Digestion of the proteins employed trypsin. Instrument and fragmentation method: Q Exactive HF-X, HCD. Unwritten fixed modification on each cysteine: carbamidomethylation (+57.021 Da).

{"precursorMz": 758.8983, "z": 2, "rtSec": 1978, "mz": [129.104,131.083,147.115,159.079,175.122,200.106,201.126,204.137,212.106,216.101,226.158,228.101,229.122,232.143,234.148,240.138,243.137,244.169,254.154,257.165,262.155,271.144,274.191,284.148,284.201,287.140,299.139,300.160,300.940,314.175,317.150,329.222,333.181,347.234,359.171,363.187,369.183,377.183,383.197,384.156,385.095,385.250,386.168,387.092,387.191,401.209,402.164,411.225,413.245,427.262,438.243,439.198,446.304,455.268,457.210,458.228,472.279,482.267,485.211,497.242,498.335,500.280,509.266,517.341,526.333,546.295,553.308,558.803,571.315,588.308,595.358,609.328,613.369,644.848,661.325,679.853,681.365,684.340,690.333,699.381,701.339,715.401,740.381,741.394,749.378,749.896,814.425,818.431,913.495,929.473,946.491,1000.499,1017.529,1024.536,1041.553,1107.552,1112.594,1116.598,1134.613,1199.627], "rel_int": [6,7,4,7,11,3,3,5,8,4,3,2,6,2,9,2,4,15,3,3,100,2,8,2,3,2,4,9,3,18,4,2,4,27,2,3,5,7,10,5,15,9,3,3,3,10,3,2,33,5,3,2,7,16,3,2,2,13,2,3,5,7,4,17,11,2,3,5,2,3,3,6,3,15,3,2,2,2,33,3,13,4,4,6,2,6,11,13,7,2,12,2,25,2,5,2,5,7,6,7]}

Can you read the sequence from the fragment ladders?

With m/z 758.8983 and charge 2+, the precursor has a neutral mass of 1515.782 Da.

Reading the y ions from the C-terminus, with water plus a proton (19.018) as the start:
y1 175.122: +156.104 = R
y2 232.143: +57.021 = G
y3 363.187: +131.044 = M
y? 690.333: +327.146 = an open gap
y? 818.431: +128.098 = K
y? 946.491: +128.060 = Q
y? 1017.529: +71.038 = A
y? 1116.598: +99.069 = V
The last y ion falls 400.19 short of MH+, which corresponds to an open gap

b-ion series, N-terminus onward, starting at 1.007 (a proton):
b2 229.122: +228.115 = a gap that fits D + L/I, or E + V (order open)
b3 300.160: +71.038 = A
b4 401.209: +101.049 = T
b5 500.280: +99.071 = V
b6 571.315: +71.035 = A
b7 699.381: +128.066 = Q

Reading, N- to C-terminus: [gap 228.115]ATVAQK[gap 327.146]MGR (unresolved stretches are given as masses).

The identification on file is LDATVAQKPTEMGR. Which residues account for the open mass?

Gap 228.115 -> LD (228.111)
Gap 327.146 -> PTE (327.143)
Total: 1515.772 Da calculated, 1515.782 Da from the precursor.

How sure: fairly confident, 90%
Peak assignments:
y1	175.122
a2	201.126
b2	229.122
y2	232.143
b3	300.160
y3	363.187
b4-H2O	383.197
DATV internal	387.191
b4	401.209
QKPT internal	455.268
b5-H2O	482.267
b5	500.280
y9++	509.266
b6-H2O	553.308
y10++	558.803
b6	571.315
y11++	609.328
y12++	644.848
b7-H2O	681.365
y6	690.333
b7	699.381
p-H2O++	749.896
y7	818.431
y8-NH3	929.473
y8	946.491
y9-NH3	1000.499
y9	1017.529
y10	1116.598
y11-H2O	1199.627